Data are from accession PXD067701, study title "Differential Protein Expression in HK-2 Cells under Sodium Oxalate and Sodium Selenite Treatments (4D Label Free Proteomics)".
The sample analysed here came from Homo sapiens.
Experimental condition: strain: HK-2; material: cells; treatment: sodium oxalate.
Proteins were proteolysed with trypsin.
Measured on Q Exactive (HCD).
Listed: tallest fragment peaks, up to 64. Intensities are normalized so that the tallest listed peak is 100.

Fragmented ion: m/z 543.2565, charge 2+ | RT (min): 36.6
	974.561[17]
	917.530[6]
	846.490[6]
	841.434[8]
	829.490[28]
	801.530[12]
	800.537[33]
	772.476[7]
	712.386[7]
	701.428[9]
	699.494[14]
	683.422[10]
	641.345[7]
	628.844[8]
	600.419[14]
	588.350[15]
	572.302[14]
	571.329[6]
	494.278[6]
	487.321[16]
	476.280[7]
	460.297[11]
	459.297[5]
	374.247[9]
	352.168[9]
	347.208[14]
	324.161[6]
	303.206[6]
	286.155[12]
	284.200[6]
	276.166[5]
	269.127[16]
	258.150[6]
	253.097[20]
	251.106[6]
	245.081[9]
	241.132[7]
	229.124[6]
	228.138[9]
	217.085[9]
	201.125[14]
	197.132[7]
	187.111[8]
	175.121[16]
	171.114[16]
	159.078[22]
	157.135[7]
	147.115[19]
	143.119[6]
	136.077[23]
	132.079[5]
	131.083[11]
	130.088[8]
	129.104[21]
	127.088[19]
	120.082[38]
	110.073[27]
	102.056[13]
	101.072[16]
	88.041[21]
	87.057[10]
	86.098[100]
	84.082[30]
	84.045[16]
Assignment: DEEAFTFAR (prob. 85%)
Modified residues: none; Monoisotopic mass: 1084.4825 Da; Matched intensity: 17%; Protein match: Cystathionine beta-synthase (CBS, P35520); Location: 328-336; Precursor neutral mass: 1084.498 Da
Peak annotations:
y1	175.121
y4	494.278
y5	641.345
y6	712.386
y7	841.434
b2	245.081
a1	88.041
a2	217.085
immonium E-H2O	84.045
immonium E	102.056
immonium F	120.082